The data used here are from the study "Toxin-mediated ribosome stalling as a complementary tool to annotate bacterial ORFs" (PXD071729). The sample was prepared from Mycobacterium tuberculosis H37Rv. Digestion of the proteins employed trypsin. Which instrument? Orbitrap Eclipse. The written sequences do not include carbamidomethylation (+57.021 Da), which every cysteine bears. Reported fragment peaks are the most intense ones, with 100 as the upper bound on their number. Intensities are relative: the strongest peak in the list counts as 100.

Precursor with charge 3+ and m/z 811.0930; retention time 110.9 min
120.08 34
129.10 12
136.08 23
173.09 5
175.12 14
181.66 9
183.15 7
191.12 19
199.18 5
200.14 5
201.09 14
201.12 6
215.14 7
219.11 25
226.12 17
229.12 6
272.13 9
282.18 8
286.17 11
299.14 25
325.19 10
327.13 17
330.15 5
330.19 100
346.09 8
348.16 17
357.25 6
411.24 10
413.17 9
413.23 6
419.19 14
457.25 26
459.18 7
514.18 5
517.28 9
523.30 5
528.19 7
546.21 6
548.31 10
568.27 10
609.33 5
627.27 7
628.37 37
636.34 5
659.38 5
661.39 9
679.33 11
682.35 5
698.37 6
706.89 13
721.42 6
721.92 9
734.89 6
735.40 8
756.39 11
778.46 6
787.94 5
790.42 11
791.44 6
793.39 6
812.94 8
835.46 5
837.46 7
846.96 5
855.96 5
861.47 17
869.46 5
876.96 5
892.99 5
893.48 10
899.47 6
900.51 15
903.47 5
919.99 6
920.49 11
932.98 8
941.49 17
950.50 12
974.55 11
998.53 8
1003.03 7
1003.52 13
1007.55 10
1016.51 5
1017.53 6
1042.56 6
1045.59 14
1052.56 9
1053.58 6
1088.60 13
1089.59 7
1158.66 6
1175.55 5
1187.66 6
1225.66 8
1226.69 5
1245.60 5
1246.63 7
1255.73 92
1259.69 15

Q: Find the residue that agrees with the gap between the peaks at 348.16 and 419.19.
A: Between the peaks lies a gap of 71.03, matching alanine (A), for which the residue mass is 71.04.

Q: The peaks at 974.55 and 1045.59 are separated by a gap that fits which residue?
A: The match is alanine (A): gap 71.04, residue mass 71.04.

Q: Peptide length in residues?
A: Length: 22 residues.

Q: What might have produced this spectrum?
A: FAEALDDDLSVPIALAEIHHVR
How sure: 99%
Close rivals: none

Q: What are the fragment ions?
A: y11 = 1255.73, y11^2 = 628.37, imm(F) = 120.08, b2 = 219.11, a2 = 191.12, b3 = 348.16, y17-18^2 = 941.49, y7 = 861.47, b4 = 419.19, y1 = 175.12, y9 = 1045.59, y17^2 = 950.50, y8 = 974.55, y6 = 790.42, y16^2+i = 893.48, y4 = 548.31, y3 = 411.24, y5 = 661.39, int. AEA = 272.13, y13^2+i = 721.92, int. DDD = 346.09, int. PIA = 282.18, y18-17^2 = 998.53, y19^2 = 1042.56, y13^2 = 721.42, b3-18 = 330.15, y16^2 = 892.99, y9^2 = 523.30

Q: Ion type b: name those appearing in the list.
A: b2, b3 and b4.

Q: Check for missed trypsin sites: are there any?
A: No site was missed.

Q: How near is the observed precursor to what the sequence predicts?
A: From the calculated m/z, 811.0921, an error of +1.2 ppm follows.

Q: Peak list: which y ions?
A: y1, y3, y4, y5, y6, y7, y8, y9, y11, y13, y16, y17 and y19.